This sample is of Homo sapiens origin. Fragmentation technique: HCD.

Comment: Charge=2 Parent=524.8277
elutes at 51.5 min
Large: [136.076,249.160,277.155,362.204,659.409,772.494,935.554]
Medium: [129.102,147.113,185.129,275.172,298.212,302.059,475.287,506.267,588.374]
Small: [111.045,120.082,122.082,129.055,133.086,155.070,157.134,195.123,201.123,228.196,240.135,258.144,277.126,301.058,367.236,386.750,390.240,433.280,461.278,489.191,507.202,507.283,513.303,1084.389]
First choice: IYIAILSQK (99%)
Mods: none
Monoisotopic mass: 1047.6328 Da
Organism: Homo sapiens
Stretches of unproven order: none
Assignments: 249.160 = a2; 772.494 = y7; 277.155 = b2; 659.409 = y6; 136.076 = imm(Y); 362.204 = y3; 935.554 = y8; 588.374 = y5; 475.287 = y4; 275.172 = y2; 298.212 = internal IAI; 185.129 = internal IA; 147.113 = y1; 129.102 = y1-H2O; 390.240 = b3; 433.280 = a4; 461.278 = b4; 386.750 = y7²⁺; 157.134 = internal IA-CO; 258.144 = y2-NH3; 201.123 = internal LS